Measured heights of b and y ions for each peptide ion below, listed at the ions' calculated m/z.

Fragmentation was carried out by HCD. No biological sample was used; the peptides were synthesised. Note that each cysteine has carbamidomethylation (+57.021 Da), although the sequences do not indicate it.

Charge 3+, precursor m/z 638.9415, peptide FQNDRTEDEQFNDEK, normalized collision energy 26
147.113 3 y1+
276.134 19 b2+
276.155 3 y2+
331.156 1 b5++
381.680 2 b6++
390.177 1 b3+
390.680 1 y6++
391.182 3 y3+
446.201 3 b7++
503.715 5 b8++
505.225 6 y4+
568.236 4 b9++
632.265 5 b10++
652.294 14 y5+
705.810 4 y11++
762.353 2 b6+
763.324 10 y12++
780.352 7 y6+
820.335 100 b13++
884.374 18 y14++
891.396 4 b7+
909.395 5 y7+
1006.422 2 b8+
1024.422 5 y8+
1135.465 5 b9+
1263.524 2 b10+

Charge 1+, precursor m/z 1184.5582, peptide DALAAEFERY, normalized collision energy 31
187.071 3 b2+
300.155 17 b3+
338.182 30 y2+
371.193 21 b4+
442.230 19 b5+
467.225 4 y3+
571.272 18 b6+
614.293 28 y4+
718.341 7 b7+
743.336 5 y5+
814.373 6 y6+
885.410 5 y7+
998.494 3 y8+
1003.484 18 b9+
1069.531 100 y9+

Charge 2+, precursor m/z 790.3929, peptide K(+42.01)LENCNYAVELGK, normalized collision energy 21
147.113 5 y1+
204.134 37 y2+
284.197 56 b2+
317.218 28 y3+
413.239 29 b3+
446.261 62 y4+
482.713 1 b7++
527.282 12 b4+
545.329 16 y5+
567.766 2 b9++
616.366 19 y6+
648.798 7 y11++
687.313 6 b5+
705.340 5 y12++
779.430 13 y7+
801.356 5 b6+
893.473 14 y8+
964.419 9 b7+
1035.456 7 b8+
1053.503 22 y9+
1134.525 27 b9+
1167.546 49 y10+
1263.567 15 b10+
1296.589 100 y11+
1376.651 15 b11+
1409.673 6 y12+
1433.673 2 b12+

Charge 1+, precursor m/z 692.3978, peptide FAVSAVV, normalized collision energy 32
217.155 25 y2+
219.113 97 b2+
318.181 41 b3+
405.213 37 b4+
476.250 100 b5+
575.319 19 b6+

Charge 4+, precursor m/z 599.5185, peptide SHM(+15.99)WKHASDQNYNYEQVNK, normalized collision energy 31
147.113 9 y1+
225.098 42 b2+
261.156 33 y2+
360.224 20 y3+
366.159 2 b9+++
372.134 9 b3+
390.698 7 y6++
446.860 8 b11+++
447.706 5 b7++
488.283 25 y4+
491.222 4 b8++
539.228 2 b13+++
548.735 21 b9++
593.583 3 b14+++
612.764 35 b10++
617.325 35 y5+
669.786 100 b11++
686.308 2 b5+
751.318 17 b12++
780.389 47 y6+
808.339 18 b13++
889.871 4 b14++
894.432 41 y7+
1096.463 2 b9+

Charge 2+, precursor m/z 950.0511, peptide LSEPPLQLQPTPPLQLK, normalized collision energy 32
147.113 6 y1+
201.123 3 b2+
260.197 8 y2+
388.255 4 y3+
524.271 1 b5+
598.392 5 y5+
637.356 4 b6+
695.445 53 y6+
736.945 3 y13++
765.414 7 b7+
785.472 100 y14++
796.493 4 y7+
878.498 6 b8+
893.545 34 y8+
1006.557 4 b9+
1021.604 3 y9+
1134.688 13 y10+
1204.657 1 b11+
1262.747 3 y11+
1375.831 3 y12+
1472.884 8 y13+
1569.936 4 y14+

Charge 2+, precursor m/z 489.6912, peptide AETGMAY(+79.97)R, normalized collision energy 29
175.119 14 y1+
201.087 45 b2+
302.135 6 b3+
310.617 6 y4++
339.127 3 y5++
389.651 16 y6++
418.149 15 y2+
489.186 74 y3+
490.197 28 b5+
620.226 33 y4+
677.248 68 y5+
778.295 100 y6+

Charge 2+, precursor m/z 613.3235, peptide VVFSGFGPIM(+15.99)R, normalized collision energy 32
175.119 13 y1+
199.144 100 b2+
295.160 5 y5++
322.154 3 y2+
346.213 13 b3+
368.694 5 y6++
433.245 4 b4+
440.721 3 y8++
490.266 2 b5+
514.255 9 y9++
532.291 22 y4+
589.313 67 y5+
736.381 18 y6+
793.403 62 y7+
880.435 56 y8+
1027.503 60 y9+
1126.571 2 y10+